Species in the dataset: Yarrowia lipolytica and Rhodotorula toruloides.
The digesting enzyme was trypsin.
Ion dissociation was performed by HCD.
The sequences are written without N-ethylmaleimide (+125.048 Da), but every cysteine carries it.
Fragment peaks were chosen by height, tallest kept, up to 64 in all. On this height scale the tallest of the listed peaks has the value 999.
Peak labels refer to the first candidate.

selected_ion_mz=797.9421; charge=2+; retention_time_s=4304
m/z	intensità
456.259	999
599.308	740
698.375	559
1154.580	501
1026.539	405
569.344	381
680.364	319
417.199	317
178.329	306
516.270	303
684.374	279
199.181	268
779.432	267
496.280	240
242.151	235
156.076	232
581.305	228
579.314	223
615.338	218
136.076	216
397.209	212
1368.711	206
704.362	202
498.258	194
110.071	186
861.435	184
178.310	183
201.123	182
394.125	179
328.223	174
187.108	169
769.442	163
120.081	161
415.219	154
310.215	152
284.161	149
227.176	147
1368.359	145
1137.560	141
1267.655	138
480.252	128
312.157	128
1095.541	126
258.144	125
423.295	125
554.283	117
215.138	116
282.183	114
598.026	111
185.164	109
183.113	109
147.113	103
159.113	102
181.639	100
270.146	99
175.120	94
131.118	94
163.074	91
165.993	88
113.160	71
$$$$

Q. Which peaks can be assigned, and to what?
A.
y1+ +R 175.120
y4+ +PPS 456.259
y5+ +L 569.344
y6+ +D 684.374
y10+ 1154.580
y11+ +L 1267.655
y12+ +T 1368.711
b2+ +LL 227.176
b3+ +T 328.223
b9+ 1026.539
y7-H2O+ 779.432
y10-NH3+ 1137.560
b3-H2O+ 310.215
b4-H2O+ 423.295
a2+ 199.181

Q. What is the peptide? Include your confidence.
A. LLTLQDNLDLPPSR
Match confidence: confident

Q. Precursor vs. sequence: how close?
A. The calculated value is m/z 797.9436, and the resulting error is -1.9 ppm.

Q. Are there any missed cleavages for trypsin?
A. No site was missed.